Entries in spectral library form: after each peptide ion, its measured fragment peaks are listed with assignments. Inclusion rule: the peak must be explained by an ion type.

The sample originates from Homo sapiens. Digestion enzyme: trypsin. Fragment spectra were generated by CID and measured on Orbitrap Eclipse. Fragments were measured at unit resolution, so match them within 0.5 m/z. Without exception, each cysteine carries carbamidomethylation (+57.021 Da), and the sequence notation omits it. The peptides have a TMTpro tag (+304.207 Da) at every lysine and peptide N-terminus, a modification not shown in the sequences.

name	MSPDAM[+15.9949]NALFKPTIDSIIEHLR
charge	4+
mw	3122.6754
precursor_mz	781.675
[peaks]
523.34 | 111 [b2]
548.43 | 99 [y9 2+]
569.90 | 999 [b8 2+]
576.18 | 75 [y12 3+]
647.48 | 250 [y11 2+]
667.44 | 138 [y5]
724.54 | 75 [y16 3+]
735.44 | 191 [b4]
797.28 | 92 [y18 3+]
806.39 | 165 [b5]
863.76 | 310 [y12 2+]
915.86 | 265 [b11 2+]
937.28 | 502 [y13 2+]
982.47 | 80 [y8]
993.85 | 493 [y14 2+]
1028.96 | 81 [y15 2+]
1086.28 | 146 [y16 2+]
1293.69 | 388 [y11]
1294.73 | 215 [y11 M+1]
Estimated confidence: firm, 98%

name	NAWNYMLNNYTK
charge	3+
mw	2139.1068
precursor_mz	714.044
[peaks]
451.34 | 230 [y1]
452.33 | 43 [y1 M+1]
477.39 | 142 [b5 2+]
490.32 | 24 [b2]
528.86 | 35 [y6 2+]
542.93 | 170 [b6 2+]
552.40 | 500 [y2]
553.42 | 119 [y2 M+1]
599.47 | 172 [b7 2+]
698.47 | 43 [y3-NH3]
790.45 | 57 [b4]
795.13 | 999 [b10 2+]
829.47 | 49 [y4]
845.66 | 197 [b11 2+]
926.53 | 53 [y5-NH3]
943.54 | 51 [y5]
953.52 | 51 [b5]
954.53 | 31 [b5 M+1]
1084.51 | 81 [b6]
1085.51 | 46 [b6 M+1]
1197.63 | 42 [b7]
1198.65 | 31 [b7 M+1]
Estimated confidence: firm, 99%

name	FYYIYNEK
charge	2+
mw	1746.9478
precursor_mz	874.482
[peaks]
424.33 | 156 [a1]
451.34 | 471 [y1]
452.32 | 638 [b1]
453.31 | 124 [b1 M+1]
580.38 | 209 [y2]
587.36 | 97 [a2]
615.40 | 514 [b2]
616.39 | 195 [b2 M+1]
694.43 | 488 [y3]
695.46 | 230 [y3 M+1]
750.47 | 150 [a3]
760.42 | 119 [b3-H2O]
778.45 | 796 [b3]
779.44 | 435 [b3 M+1]
857.49 | 670 [y4]
858.47 | 404 [y4 M+1]
863.52 | 106 [a4]
891.51 | 496 [b4]
970.58 | 476 [y5]
971.54 | 320 [y5 M+1]
1054.58 | 358 [b5]
1055.55 | 285 [b5 M+1]
1133.59 | 415 [y6]
1168.56 | 170 [b6]
1296.69 | 519 [y7]
1297.65 | 999 [b7]
1298.65 | 552 [b7 M+1]
Estimated confidence: firm, 99%

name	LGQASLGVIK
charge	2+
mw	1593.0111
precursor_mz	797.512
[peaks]
418.34 | 237 [b1]
451.31 | 999 [y1]
564.39 | 468 [y2]
603.36 | 220 [b3]
674.44 | 387 [b4]
720.49 | 663 [y4]
761.57 | 347 [b5]
788.65 | 558 [precursor-H2O 2+]
833.54 | 192 [y5]
874.58 | 267 [b6]
920.63 | 312 [y6]
931.58 | 218 [b7]
991.59 | 255 [y7]
1030.58 | 586 [b8]
1143.69 | 756 [b9]
1144.64 | 349 [b9 M+1]
1176.80 | 378 [y9]
Estimated confidence: firm, 99%

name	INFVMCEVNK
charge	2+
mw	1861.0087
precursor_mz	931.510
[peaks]
418.27 | 340 [b1]
451.31 | 286 [y1]
565.38 | 376 [y2]
664.45 | 314 [y3]
679.44 | 373 [b3]
778.50 | 604 [b4]
779.61 | 298 [b4 M+1]
909.40 | 999 [b5]
922.60 | 526 [precursor-H2O 2+]
953.51 | 318 [y5]
1084.52 | 592 [y6]
1183.57 | 332 [y7]
1198.54 | 314 [b7]
1297.65 | 378 [b8]
1411.65 | 251 [b9]
1444.73 | 611 [y9]
Estimated confidence: firm, 99%